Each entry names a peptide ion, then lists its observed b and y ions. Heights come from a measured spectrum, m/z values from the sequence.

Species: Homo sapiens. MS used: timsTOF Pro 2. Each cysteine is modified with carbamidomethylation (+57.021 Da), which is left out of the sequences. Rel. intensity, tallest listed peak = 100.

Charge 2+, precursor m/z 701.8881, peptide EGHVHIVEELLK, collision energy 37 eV
324.13 30 b3
560.26 32 b5
673.34 27 b6
730.43 70 y6
772.41 73 b7
843.52 27 y7
980.58 100 y8

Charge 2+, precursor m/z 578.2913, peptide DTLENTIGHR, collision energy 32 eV
312.18 100 y2
369.20 98 y3
583.33 90 y5
697.37 38 y6
826.42 89 y7
939.50 86 y8

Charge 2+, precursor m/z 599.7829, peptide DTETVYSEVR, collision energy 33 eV
274.19 7 y2
346.12 7 b3
403.23 9 y3
447.17 12 b4
490.26 30 y4
546.24 2 b5
653.33 100 y5
709.30 6 b6
752.39 26 y6
853.44 44 y7
982.48 18 y8

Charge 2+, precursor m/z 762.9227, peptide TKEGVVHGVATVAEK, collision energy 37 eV
276.16 56 y2
614.35 100 b6
618.35 49 y6
751.41 34 b7
774.44 38 y8
911.49 100 y9
1010.56 59 y10
1166.65 34 y12
1178.65 44 b12
1249.69 15 b13
1295.70 32 y13

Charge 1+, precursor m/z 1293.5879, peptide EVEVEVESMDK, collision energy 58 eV
393.18 65 y3
480.21 38 y4
586.27 100 b5
609.25 42 y5
708.32 64 y6
901.41 22 b8
1065.48 18 y9
1147.48 18 b10

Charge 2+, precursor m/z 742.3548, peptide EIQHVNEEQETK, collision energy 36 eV
248.16 51 y2
505.26 20 y4
721.36 19 b6
763.35 9 y6
976.46 10 y8
1113.52 100 y9

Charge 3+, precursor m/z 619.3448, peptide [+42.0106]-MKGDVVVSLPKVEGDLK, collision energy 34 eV
260.20 96 y2
432.25 30 y4
561.29 14 y5
749.43 49 y14 2+
885.50 17 y8
1184.69 100 y11

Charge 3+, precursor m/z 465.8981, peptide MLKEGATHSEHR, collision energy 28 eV
312.18 17 y2
441.22 6 y3
447.71 34 y8 2+
528.25 100 y4
576.28 7 y10 2+
665.31 29 y5
766.36 34 y6
837.40 14 y7
894.42 15 y8
1023.46 12 y9

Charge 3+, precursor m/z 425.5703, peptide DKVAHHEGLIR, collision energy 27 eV
244.13 50 b2
344.68 30 b6 2+
362.71 100 y6 2+
401.29 33 y3
431.24 77 y7 2+
458.31 55 y4
466.76 11 y8 2+
551.29 48 b5
587.35 99 y5
688.35 52 b6
724.41 98 y6
861.47 11 y7

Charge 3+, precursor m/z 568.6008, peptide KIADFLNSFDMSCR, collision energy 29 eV
422.18 67 y3
553.22 96 y4
575.32 15 b5
668.25 39 y5
688.40 57 b6
765.34 60 b13 2+
802.45 14 b7
815.32 15 y6
889.48 42 b8
902.35 29 y7
1016.39 100 y8

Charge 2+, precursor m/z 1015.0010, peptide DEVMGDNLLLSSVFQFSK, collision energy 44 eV
381.21 100 y3
509.27 35 y4
656.34 33 y5
755.41 99 y6
874.36 80 b8
929.47 14 y8
1042.56 14 y9
1155.64 33 y10
1268.72 59 y11

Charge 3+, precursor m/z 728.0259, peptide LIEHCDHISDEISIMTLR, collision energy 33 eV
288.20 66 y2
356.22 17 b3
389.25 17 y3
453.20 100 b7 2+
493.28 17 b4
509.74 39 b8 2+
520.29 47 y4
553.26 29 b9 2+
610.77 37 b10 2+
633.38 17 y5
653.31 18 b5
675.29 58 b11 2+
707.87 21 y12 2+
720.41 38 y6
731.84 26 b12 2+
765.39 19 y13 2+
768.33 33 b6
833.49 38 y7
845.40 27 y14 2+
905.39 11 b7
913.93 34 y15 2+
947.94 20 b16 2+
962.53 7 y8
978.45 31 y16 2+
1034.99 30 y17 2+
1077.56 44 y9
1164.59 67 y10
1277.68 17 y11
1414.74 10 y12

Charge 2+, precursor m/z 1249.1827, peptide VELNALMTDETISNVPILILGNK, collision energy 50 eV
261.16 50 y2
318.18 38 y3
342.20 21 b3
431.26 83 y4
456.25 10 b4
527.28 54 b5
544.35 26 y5
640.37 74 b6
657.43 84 y6
770.51 24 y7
771.41 66 b7
867.57 100 y8
872.45 24 b8
966.63 47 y9
987.48 19 b9
1080.68 32 y10
1116.52 32 b10
1167.71 55 y11
1217.57 60 b11
1280.79 26 y12
1330.66 41 b12
1381.84 26 y13
1417.69 9 b13
1531.73 10 b14
1625.91 53 y15
1630.80 18 b15

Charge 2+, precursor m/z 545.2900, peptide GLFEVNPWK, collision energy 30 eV
333.19 63 y2
430.24 100 y3
544.29 60 y4
546.29 8 b5
643.36 32 y5
772.40 18 y6
919.47 34 y7